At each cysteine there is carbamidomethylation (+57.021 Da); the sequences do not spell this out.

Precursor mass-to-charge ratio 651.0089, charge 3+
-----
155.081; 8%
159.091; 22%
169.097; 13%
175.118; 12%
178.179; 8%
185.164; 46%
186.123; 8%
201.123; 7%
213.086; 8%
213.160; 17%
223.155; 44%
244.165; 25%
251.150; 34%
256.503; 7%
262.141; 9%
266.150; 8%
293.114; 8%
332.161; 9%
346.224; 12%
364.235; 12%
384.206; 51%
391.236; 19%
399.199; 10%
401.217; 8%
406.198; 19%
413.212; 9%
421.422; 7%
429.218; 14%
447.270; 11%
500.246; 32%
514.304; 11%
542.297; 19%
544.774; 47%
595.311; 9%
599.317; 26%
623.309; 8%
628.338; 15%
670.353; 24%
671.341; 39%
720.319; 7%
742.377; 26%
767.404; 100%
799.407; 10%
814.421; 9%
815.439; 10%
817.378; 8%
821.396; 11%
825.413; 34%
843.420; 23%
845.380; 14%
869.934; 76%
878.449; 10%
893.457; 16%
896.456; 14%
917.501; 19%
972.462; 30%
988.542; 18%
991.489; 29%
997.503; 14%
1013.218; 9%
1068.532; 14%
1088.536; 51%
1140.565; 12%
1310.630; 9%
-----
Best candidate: VLPPAYLEATEPAVTHDK
Estimated confidence: 99%
Mods: none
Chemical formula: C89H139N21O28
Calculated mass: 1950.0098 Da
Error: -2.5 ppm
From protein: Microfibrillar-associated protein 3-like (MFAP3L, O75121)
Residues the ladder does not order: V1-L2, P3-E8, D17-K18
Ion assignments: 262.141 [y2], 399.199 [y3], 500.246 [y4], 599.317 [y5], 670.353 [y6], 767.404 [y7], 384.206 [y7^2+], 896.456 [y8], 997.503 [y9], 1068.532 [y10], 869.934 [y16^2+], 213.160 [b2], 185.164 [a2], 266.150 [PPA internal], 332.161 [PAY internal], 406.198 [YLE internal], 542.297 [PPAYL internal], 671.341 [PPAYLE internal]
Probably mixed in: HIITVDGKPPTWSEFPK [z=3] - 244.165 [y2], 251.150 [b2], 364.235 [b3], 391.236 [y3], 991.489 [y8], 1088.536 [y9]

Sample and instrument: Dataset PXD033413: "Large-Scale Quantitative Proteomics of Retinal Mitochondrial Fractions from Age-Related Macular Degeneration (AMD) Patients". The sample analysed here came from Homo sapiens. Sample conditions: material: retinal pigment epithelium, organelle-enriched fraction; clinical group: no AMD (Minnesota Grading System stage 1). For digestion, trypsin was used. The spectra were recorded on Orbitrap Fusion Lumos.